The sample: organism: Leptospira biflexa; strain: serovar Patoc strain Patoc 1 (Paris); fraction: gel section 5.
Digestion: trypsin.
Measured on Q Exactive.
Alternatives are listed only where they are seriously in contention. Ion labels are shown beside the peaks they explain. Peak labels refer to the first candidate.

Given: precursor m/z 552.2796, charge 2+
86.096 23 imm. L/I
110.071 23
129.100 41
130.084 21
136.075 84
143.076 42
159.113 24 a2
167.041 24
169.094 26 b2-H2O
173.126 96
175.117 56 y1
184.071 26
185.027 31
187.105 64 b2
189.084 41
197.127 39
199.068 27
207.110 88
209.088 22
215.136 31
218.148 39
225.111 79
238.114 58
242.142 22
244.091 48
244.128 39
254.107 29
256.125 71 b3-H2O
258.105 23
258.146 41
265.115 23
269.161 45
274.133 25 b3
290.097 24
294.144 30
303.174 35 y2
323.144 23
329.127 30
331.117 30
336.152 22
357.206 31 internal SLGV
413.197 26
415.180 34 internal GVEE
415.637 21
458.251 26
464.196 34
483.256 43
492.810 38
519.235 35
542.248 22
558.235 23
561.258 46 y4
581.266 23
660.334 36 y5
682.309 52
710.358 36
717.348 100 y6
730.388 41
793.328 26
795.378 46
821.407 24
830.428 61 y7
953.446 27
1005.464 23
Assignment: VSSLGVEEQR (0.90)
Mods: none | Monoisotopic mass: 1102.5619 Da | Explained intensity: 26% | Backbone bonds with an ion: 7 of 9 | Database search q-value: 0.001 | Precursor neutral mass: 1102.545 Da